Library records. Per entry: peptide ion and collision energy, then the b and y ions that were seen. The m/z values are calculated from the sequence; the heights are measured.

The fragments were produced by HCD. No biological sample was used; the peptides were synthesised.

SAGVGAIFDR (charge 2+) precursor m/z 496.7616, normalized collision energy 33
159.076|180 b2,
175.119|200 y1,
216.098|350 b3,
315.166|30 b4,
437.214|110 y3,
550.298|140 y4,
621.336|120 y5,
678.357|999 y6,
777.425|90 y7,
834.447|370 y8

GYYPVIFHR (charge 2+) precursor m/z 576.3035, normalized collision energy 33
175.119|100 y1,
221.092|150 b2,
312.178|40 y2,
336.203|20 y5++,
384.155|30 b3,
384.729|450 y6++,
459.246|160 y3,
466.261|100 y7++,
572.330|330 y4,
671.399|190 y5,
768.452|999 y6,
931.515|100 y7

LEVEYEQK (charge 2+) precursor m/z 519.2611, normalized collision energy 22
147.113|30 y1,
243.134|839 b2,
275.171|40 y2,
342.202|90 b3,
398.198|90 y6++,
404.214|30 y3,
462.719|10 y7++,
471.245|40 b4,
567.277|130 y4,
634.308|10 b5,
696.320|270 y5,
763.351|10 b6,
795.388|999 y6,
891.409|10 b7,
924.431|140 y7

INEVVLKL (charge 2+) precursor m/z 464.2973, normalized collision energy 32
132.102|220 y1,
228.134|519 b2,
260.197|999 y2,
357.177|360 b3,
373.281|500 y3,
407.755|10 y7++,
456.245|170 b4,
472.349|460 y4,
555.314|180 b5,
571.418|250 y5,
700.460|300 y6,
796.493|40 b7,
814.503|659 y7

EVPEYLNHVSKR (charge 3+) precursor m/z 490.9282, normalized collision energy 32
175.119|519 y1,
229.118|130 b2,
303.214|60 y2,
313.690|100 y5++,
370.712|160 y6++,
390.246|529 y3,
427.254|160 y7++,
489.314|430 y4,
508.785|689 y8++,
573.307|679 y9++,
621.833|999 y10++,
626.373|310 y5,
740.416|480 y6,
853.500|260 y7,
1016.564|230 y8,
1145.606|90 y9

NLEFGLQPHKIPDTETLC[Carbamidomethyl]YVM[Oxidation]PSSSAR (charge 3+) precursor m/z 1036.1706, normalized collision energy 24
228.134|20 b2,
357.177|10 b3,
604.305|70 y6,
639.354|10 b11++,
751.340|40 y7,
802.409|20 b7,
850.409|30 y8,
860.439|10 b15++,
910.963|20 b16++,
915.406|20 y16++,
967.505|20 b17++,
1013.472|40 y9,
1036.521|999 b9,
1047.520|10 b18++,
1129.052|10 b19++,
1153.051|20 y20++,
1173.503|30 y10,
1178.586|20 b20++,
1252.103|10 b21++,
1277.700|20 b11,
1286.587|10 y11,
1387.634|10 y12

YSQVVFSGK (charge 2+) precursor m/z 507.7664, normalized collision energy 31
147.113|90 y1,
204.134|260 y2,
251.103|310 b2,
269.155|50 y5++,
291.166|579 y3,
379.161|170 b3,
438.235|999 y4,
478.230|50 b4,
537.303|939 y5,
636.372|789 y6,
764.430|480 y7,
851.462|839 y8

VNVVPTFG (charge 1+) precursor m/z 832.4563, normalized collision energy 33
214.119|809 b2,
223.108|170 y2,
313.187|999 b3,
324.155|120 y3,
412.255|70 b4,
421.208|789 y4,
520.277|70 y5

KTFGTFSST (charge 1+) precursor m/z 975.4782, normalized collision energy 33
120.066|101 y1,
207.098|232 y2,
230.150|362 b2,
294.130|159 y3,
377.218|507 b3,
434.240|478 b4,
441.198|246 y4,
535.287|868 b5,
599.267|145 y6,
682.356|999 b6,
746.336|391 y7,
769.388|680 b7,
847.383|174 y8,
856.420|608 b8

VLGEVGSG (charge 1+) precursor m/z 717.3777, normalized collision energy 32
163.071|110 y2,
213.160|450 b2,
220.093|120 y3,
270.181|330 b3,
319.161|230 y4,
399.224|999 b4,
448.204|20 y5,
498.292|120 b5,
505.225|60 y6,
555.314|40 b6,
618.309|40 y7,
642.346|20 b7

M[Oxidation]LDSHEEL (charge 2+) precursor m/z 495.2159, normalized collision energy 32
132.102|679 y1,
261.127|173 b2,
300.626|67 b5++,
365.147|146 b6++,
376.154|67 b3,
429.669|133 b7++,
527.246|306 y4,
600.245|120 b5,
614.278|346 y5,
729.305|999 y6,
842.389|200 y7,
858.330|213 b7

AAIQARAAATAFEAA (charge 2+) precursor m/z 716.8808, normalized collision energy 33
143.081|60 b2,
161.092|200 y2,
256.166|50 b3,
290.135|40 y3,
377.222|60 b8++,
384.224|30 b4,
412.741|80 b9++,
437.203|30 y4,
463.264|210 b10++,
498.783|120 b11++,
572.317|40 b12++,
611.362|90 b6,
636.838|30 b13++,
682.399|80 b7,
753.437|220 b8,
824.474|290 b9,
925.521|290 b10,
996.559|999 b11,
1143.627|340 b12,
1177.596|30 y12,
1272.670|160 b13

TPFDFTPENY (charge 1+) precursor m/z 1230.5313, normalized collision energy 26
199.108|30 b2,
296.124|70 y2,
346.176|40 b3,
425.167|20 y3,
461.203|140 b4,
522.219|969 y4,
608.271|300 b5,
623.267|290 y5,
709.319|999 b6,
770.336|50 y6,
806.372|20 b7,
885.362|20 y7,
935.415|110 b8,
1032.431|60 y8,
1049.457|110 b9,
1129.484|30 y9